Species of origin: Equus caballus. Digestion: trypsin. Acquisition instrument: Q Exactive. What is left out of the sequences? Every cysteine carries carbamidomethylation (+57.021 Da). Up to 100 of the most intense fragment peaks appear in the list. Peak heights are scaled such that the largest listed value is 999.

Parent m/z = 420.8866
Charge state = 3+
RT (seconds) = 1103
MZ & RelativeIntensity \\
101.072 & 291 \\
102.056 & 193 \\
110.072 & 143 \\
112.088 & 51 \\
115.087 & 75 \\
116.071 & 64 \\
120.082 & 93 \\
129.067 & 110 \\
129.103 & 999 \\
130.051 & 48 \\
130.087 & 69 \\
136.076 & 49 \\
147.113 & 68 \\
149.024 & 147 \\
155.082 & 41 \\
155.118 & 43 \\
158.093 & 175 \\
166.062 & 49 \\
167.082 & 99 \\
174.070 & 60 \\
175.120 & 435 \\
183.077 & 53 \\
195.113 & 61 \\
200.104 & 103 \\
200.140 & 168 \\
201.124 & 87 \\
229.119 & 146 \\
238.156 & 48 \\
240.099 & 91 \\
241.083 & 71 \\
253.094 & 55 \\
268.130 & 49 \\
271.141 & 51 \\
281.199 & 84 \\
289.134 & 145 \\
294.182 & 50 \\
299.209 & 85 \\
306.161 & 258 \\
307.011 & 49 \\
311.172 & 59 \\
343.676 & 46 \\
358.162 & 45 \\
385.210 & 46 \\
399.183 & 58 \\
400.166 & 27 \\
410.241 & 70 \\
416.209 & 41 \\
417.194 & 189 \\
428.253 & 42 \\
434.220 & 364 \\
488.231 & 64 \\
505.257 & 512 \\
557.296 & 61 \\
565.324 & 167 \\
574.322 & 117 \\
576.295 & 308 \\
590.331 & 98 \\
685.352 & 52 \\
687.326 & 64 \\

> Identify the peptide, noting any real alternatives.
AKVEEQAAQMR
Certainty: 0.99
Competing matches: none

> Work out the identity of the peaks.
175.120 y1
306.161 y2
434.220 y3
505.257 y4
576.295 y5
200.140 b2
299.209 b3
428.253 b4
557.296 b5
685.352 b6
158.093 y1-NH3
289.134 y2-NH3
416.209 y3-H2O
488.231 y4-NH3
687.326 y6-NH3
281.199 b3-H2O
410.241 b4-H2O
200.104 internal-QA
201.124 internal-VE-CO
229.119 internal-VE
271.141 internal-QAA
358.162 internal-VEE
101.072 immonium Q
102.056 immonium E
112.088 immonium R-NH3

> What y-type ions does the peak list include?
y1, y2, y3, y4 and y5.

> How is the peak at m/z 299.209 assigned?
For m/z 299.209, the assignment is b3: the first 3 residues (AKV), charge 1+.